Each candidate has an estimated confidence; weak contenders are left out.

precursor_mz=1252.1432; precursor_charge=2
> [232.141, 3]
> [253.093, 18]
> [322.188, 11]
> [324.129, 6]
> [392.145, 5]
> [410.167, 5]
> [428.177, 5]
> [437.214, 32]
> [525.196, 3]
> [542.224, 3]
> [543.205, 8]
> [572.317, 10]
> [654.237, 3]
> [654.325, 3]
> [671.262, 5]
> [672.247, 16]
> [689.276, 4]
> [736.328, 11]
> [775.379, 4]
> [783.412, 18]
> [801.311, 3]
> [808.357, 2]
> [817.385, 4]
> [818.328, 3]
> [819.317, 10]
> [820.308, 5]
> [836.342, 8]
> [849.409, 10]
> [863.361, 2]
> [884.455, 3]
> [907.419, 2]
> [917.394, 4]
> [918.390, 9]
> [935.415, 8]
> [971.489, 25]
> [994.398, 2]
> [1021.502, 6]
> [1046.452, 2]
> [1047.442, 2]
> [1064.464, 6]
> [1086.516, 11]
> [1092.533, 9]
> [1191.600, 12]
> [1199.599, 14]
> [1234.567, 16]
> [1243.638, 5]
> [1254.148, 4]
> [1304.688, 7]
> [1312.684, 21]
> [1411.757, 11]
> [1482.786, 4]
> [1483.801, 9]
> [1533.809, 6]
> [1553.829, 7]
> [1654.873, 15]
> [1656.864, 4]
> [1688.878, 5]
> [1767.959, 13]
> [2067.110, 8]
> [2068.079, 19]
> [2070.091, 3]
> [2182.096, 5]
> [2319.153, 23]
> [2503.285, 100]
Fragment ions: 232.141: y2, 572.317: y6, 783.412: y8, 884.455: y9, 971.489: y10, 1086.516: y11, 1199.599: y12, 1312.684: y13, 1411.757: y14, 1482.786: y15, 1553.829: y16, 1654.873: y17, 1767.959: y18, 2182.096: y22, 2319.153: y23, 322.188: b3, 437.214: b4, 736.328: b7, 849.409: b8, 1021.502: b10, 1092.533: b11, 1191.600: b12, 1304.688: b13, 1243.638: prec-NH3^2, 2503.285: prec, 253.093: internal HD, 324.129: internal AHD
Top hit: IAHDPSDITAAVILDSTPNPGSVGR (0.99)
Molecular formula: C107H175N31O38
Mass error: +0.2 ppm
Matched intensity: 66%
Cleavages seen: 16 of 24
Observed mass: 2502.272 Da
Stretches of unproven order: I1-A2, P5-D7, P18-N19, P20-V23, G24-R25

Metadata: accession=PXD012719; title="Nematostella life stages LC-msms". Species of origin: Nematostella vectensis. Cleaved with trypsin. Which instrument? Q Exactive. Where isotope peaks gave a fragment's charge, it was converted to its singly charged m/z.